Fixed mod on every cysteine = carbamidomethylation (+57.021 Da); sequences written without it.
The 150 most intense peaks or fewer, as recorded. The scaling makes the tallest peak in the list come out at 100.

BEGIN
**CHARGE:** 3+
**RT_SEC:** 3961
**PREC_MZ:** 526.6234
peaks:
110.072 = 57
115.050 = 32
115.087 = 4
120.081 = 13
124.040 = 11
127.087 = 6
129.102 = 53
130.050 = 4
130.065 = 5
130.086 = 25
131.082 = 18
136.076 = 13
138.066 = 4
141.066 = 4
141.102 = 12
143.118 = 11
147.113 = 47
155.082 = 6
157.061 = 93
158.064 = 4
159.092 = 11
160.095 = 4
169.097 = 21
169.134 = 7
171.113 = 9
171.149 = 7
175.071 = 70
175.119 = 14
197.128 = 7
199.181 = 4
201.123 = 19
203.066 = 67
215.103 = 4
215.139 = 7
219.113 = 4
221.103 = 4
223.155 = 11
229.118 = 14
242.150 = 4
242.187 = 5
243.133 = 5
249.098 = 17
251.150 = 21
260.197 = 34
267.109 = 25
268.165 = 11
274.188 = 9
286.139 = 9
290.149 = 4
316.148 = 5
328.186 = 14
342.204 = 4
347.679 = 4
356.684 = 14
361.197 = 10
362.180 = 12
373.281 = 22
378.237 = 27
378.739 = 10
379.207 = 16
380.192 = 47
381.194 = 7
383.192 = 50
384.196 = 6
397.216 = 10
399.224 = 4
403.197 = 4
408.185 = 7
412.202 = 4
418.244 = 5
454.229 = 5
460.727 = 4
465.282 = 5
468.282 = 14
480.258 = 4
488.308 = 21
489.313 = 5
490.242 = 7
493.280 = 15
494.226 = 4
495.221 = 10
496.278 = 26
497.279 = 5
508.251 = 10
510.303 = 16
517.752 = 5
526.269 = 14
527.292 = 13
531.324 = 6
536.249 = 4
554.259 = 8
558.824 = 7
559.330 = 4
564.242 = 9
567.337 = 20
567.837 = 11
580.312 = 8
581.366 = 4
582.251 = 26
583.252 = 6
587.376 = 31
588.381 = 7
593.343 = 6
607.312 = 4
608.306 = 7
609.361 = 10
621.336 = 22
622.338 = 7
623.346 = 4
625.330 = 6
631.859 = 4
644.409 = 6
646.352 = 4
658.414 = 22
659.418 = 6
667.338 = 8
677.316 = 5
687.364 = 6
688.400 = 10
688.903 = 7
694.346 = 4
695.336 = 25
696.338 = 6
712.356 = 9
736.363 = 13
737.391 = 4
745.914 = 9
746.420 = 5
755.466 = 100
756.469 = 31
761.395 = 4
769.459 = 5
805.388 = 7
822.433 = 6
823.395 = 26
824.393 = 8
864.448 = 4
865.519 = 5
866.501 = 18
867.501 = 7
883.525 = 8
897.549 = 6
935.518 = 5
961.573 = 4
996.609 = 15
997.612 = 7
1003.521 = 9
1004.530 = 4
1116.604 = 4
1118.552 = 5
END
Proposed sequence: SDLEHLQPAVDILK
Match confidence: 0.99
Modifications: none
Theoretical neutral mass: 1576.8461 Da
Error: +1.5 ppm
Explained intensity: 69%
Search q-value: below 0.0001
Protein match: N5-carboxyaminoimidazole ribonucleotide mutase (purE, Q1D9B9)
Position in protein: 17-30
Species: Myxococcus xanthus
Precursor neutral mass: 1576.848 Da
Residues the ladder does not order: none
Explained peaks: 755.466 -> y_7 | 175.071 -> a_2 | 203.066 -> b_2 | 110.072 -> H immonium | 129.102 -> y_1-H2O | 383.192 -> internal PAVD | 147.113 -> y_1 | 380.192 -> internal LEH | 260.197 -> y_2 | 756.469 -> y_7 M+1 | 587.376 -> y_5 | 378.237 -> y_7++ | 823.395 -> b_7 | 496.278 -> internal PAVDI | 582.251 -> b_5 | 130.086 -> y_1-NH3 | 267.109 -> internal EH | 695.336 -> b_6 | 658.414 -> y_6 | 373.281 -> y_3 | 169.097 -> internal PA | 251.150 -> internal HL | 488.308 -> y_4 | 567.337 -> y_10++ | 201.123 -> internal DL-CO | 866.501 -> y_8-NH3 | 249.098 -> internal EH-H2O | 379.207 -> internal HLQ | 996.609 -> y_9 | 493.280 -> internal LEHL | 328.186 -> internal VDI | 229.118 -> internal DL | 141.102 -> internal PA-CO | 362.180 -> internal LEH-H2O | 567.837 -> y_10++ M+1 | 268.165 -> internal PAV | 143.118 -> internal AV-CO | 223.155 -> internal HL-CO | 378.739 -> y_7++ M+1 | 508.251 -> internal EHLQ | 688.400 -> y_12++ | 609.361 -> internal PAVDIL | 495.221 -> internal DLEH | 286.139 -> internal AVD | 745.914 -> y_13++ | 564.242 -> b_5-H2O | 171.113 -> internal AV | 883.525 -> y_8 | 824.393 -> b_7 M+1 | 667.338 -> a_6 | 554.259 -> a_5 | 688.903 -> y_12++ M+1 | 381.194 -> internal LEH M+1 | 997.612 -> y_9 M+1 | 215.139 -> internal LE-CO | 867.501 -> y_8-NH3 M+1 | 558.824 -> y_10-NH3++ | 588.381 -> y_5 M+1 | 805.388 -> b_7-H2O | 384.196 -> internal PAVD M+1 | 583.252 -> b_5 M+1 | 659.418 -> y_6 M+1 | 696.338 -> b_6 M+1 | 243.133 -> internal LE | 865.519 -> y_8-H2O | 746.420 -> y_13++ M+1 | 497.279 -> internal PAVDI M+1 | 242.187 -> y_2-H2O | 316.148 -> b_3 | 489.313 -> y_4 M+1 | 631.859 -> y_11++ | 399.224 -> internal AVDI | 242.150 -> internal LQ | 412.202 -> b_7++ | 460.727 -> b_8++ | 215.103 -> internal VD | 342.204 -> internal DIL | 403.197 -> b_7-H2O++ | 559.330 -> y_10-NH3++ M+1

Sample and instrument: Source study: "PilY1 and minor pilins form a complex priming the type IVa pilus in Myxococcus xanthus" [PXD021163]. organism=Myxococcus xanthus DK 1622. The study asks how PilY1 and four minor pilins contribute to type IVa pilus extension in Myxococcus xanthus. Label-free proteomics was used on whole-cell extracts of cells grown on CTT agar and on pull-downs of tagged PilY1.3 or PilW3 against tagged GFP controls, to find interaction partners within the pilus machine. Experimental condition: strain: DK1622 derivative. Digestion was done with trypsin. MS used: Q Exactive.